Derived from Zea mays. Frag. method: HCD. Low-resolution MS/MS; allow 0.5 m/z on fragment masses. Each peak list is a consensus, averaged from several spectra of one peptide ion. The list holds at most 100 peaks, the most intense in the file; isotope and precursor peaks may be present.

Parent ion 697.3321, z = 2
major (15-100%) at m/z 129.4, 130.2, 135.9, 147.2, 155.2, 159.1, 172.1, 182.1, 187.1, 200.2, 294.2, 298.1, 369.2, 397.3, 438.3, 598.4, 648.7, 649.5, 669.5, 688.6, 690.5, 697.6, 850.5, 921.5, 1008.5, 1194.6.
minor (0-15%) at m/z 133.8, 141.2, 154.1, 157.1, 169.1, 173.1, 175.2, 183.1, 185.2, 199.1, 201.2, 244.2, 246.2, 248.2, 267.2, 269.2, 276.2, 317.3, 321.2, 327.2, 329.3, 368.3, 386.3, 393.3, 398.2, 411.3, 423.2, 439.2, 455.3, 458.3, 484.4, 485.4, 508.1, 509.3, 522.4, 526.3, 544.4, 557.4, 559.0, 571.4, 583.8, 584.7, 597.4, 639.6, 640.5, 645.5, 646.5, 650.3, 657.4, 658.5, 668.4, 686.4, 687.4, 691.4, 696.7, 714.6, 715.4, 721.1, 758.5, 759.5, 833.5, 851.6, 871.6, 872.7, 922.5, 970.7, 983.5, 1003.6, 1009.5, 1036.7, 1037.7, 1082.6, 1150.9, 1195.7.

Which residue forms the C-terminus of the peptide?
That is lysine (K).

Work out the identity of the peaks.
147.2 = y1 +K, 294.2 = y2 +F, 393.3 = y3 +V, 522.4 = y4 +E, 690.5 = y6 +PA, 850.5 = y7 +C[Carbamidomethyl], 921.5 = y8 +A, 1008.5 = y9 +S, 1194.6 = y10 +W, 200.2 = b2 +QA, 386.3 = b3 +W, 544.4 = b5 +SA, 276.2 = y2-H2O, 182.1 = b2-H2O, 368.3 = b3-H2O, 369.2 = b3-NH3, 455.3 = b4-H2O, 526.3 = b5-H2O, 686.4 = b6-H2O, 983.5 = b9-H2O, 1082.6 = b10-H2O, 172.1 = a2, 688.6 = prec-H2O^2, 159.1 = immonium W, 691.4 = y6 13C, 851.6 = y7 13C, 922.5 = y8 13C, 1009.5 = y9 13C, 1195.7 = y10 13C

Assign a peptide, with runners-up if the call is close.
QAWSAC[Carbamidomethyl]PAEVFK (prob. 99%)

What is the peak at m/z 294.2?
The peak at m/z 294.2 belongs to y2, i.e. the last 2 residues (FK), charge 1+.

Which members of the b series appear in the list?
b2, b3 and b5.

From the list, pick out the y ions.
y1, y2, y3, y4, y6, y7, y8, y9 and y10.